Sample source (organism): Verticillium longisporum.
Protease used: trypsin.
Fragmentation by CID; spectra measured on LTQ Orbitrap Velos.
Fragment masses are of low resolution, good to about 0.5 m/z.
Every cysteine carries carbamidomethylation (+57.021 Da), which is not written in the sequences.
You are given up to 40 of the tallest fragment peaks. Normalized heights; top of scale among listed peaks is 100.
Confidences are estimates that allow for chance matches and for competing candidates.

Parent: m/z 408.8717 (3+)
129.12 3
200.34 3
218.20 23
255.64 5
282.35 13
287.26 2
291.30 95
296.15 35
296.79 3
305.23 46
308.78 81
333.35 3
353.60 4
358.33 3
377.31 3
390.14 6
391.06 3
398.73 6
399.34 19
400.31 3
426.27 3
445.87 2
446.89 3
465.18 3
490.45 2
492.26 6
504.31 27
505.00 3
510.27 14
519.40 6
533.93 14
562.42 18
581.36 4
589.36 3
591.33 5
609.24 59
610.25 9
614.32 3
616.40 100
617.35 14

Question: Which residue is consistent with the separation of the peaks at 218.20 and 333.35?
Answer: The gap equals 115.15 and corresponds to aspartate (D), which has a residue mass of 115.03.

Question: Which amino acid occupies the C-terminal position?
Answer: K = lysine.

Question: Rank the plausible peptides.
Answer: TGDHVVPWDAK, probability 99%

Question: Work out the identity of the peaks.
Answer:
y2 +AK	218.20
y3 +D	333.35
y4 +W	519.40
y5 +P	616.40
y5^2	308.78
y6^2 +V	358.33
y9^2 +DHV	533.93
y10^2 +G	562.42
b5	510.27
b5^2	255.64
b6 +V	609.24
b6^2	305.23
b8^2 +PW	446.89
b9^2 +D	504.31
y1-H2O	129.12
b5-H2O	492.26
b6-H2O	591.33
b6-H2O^2	296.15
b6 iso1	610.25
y5 iso1	617.35

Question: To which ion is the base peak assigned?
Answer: m/z 616.40 is assigned as y5, that is, the last 5 residues (PWDAK), charge 1+.

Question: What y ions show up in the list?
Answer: y2, y3, y4, y5, y6, y9 and y10.

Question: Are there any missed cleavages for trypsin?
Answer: The peptide contains none.